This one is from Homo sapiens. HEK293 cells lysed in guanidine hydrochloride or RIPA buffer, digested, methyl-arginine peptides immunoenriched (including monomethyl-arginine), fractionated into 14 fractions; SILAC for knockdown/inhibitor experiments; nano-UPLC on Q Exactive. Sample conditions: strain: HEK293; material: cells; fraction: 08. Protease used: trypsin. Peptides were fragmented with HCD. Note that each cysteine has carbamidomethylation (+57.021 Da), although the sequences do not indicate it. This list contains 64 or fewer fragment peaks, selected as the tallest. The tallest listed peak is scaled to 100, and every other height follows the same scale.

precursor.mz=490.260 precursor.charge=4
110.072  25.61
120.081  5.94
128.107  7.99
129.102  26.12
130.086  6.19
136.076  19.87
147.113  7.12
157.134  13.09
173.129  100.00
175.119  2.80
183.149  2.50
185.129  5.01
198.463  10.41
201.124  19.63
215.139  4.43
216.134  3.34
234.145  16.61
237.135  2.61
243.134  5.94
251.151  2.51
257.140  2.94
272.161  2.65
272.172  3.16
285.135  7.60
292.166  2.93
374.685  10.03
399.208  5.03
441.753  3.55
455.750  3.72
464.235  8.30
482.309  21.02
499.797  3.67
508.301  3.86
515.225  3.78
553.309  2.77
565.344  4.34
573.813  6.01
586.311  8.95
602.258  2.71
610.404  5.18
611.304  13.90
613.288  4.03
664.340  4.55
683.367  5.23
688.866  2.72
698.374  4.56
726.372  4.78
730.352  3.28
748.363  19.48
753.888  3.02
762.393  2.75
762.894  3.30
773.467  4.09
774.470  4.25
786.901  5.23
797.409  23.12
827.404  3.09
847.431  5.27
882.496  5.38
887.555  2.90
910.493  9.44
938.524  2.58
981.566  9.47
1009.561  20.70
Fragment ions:
mz,ion
147.113,y1
234.145,y2
464.235,y4
611.304,y5
748.363,y6
374.685,y6 2+
847.431,y7
201.124,b2
272.161,b3
129.102,y1-H2O
130.086,y1-NH3
216.134,y2-H2O
730.352,y6-H2O
173.129,a2
157.134,internal-IA-CO
185.129,internal-IA
237.135,internal-VH
257.140,internal-HF-CO
285.135,internal-HF
515.225,internal-HFTE
110.072,H immonium
120.081,F immonium
Rank 1: SIAIMRPN[Deamidated]NLVHFTESK
Certainty: toss-up, 40%
Alternative assignments: SIAIMRPNN[Deamidated]LVHFTESK (toss-up, 40%); SIAIMRPNNLVHFTESK picked at isotope +1 (long shot, 20%)
Protein's organism: Homo sapiens
Observed mass: 1957.011 Da